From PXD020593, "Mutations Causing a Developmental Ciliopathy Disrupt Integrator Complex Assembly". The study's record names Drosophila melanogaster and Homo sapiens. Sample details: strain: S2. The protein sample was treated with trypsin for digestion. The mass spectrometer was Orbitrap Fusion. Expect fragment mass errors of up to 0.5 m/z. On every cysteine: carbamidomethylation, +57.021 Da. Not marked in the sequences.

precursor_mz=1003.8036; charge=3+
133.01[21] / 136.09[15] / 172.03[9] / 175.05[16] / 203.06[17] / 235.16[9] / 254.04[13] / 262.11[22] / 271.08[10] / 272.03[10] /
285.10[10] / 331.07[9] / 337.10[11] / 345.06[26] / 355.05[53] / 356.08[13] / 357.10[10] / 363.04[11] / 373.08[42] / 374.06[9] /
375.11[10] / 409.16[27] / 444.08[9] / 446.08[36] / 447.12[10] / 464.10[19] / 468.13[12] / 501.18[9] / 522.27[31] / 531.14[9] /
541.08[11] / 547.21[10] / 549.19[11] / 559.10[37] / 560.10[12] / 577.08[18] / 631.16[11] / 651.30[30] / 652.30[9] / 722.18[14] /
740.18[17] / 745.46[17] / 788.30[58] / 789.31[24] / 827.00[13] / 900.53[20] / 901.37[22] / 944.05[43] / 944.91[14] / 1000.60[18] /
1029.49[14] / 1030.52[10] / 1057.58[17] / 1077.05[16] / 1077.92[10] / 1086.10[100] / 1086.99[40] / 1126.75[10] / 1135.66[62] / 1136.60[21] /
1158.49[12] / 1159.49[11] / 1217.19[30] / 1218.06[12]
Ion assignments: 136.09 = imm Y; 175.05 = y1; 203.06 = b2; 262.11 = y2; 345.06 = b3-H2O; 363.04 = b3; 409.16 = y3; 446.08 = b4-H2O; 447.12 = b4-H2O M+1; 464.10 = b4; 522.27 = y4; 549.19 = a5; 559.10 = b5-H2O; 560.10 = b5-H2O M+1; 577.08 = b5; 651.30 = y5; 652.30 = y5 M+1; 722.18 = b6-H2O; 740.18 = b6; 745.46 = y12(2+); 788.30 = y6; 789.31 = y6 M+1; 827.00 = y13(2+); 900.53 = y14(2+); 901.37 = y7; 944.05 = y15(2+); 1000.60 = y16(2+); 1029.49 = y8; 1030.52 = y8 M+1; 1057.58 = y17(2+); 1086.10 = y18(2+); 1135.66 = y19(2+); 1158.49 = y9; 1159.49 = y9 M+1; 1217.19 = y20(2+)
Proposed peptide: DSCTLYVGNLSFYTTEEQIHELFSR
Reliability: 99%
Competing matches: none
Modifications: only the fixed ones | Calculated mass: 3008.3862 Da | Precursor mass error: +0.9 ppm | Intensity explained: 66% | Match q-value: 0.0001 | Protein: Nuclear cap-binding protein subunit 2 (Cbp20, Q9V3L6) | Species: Drosophila melanogaster | Order taken from the database: D1-S2, T14-E16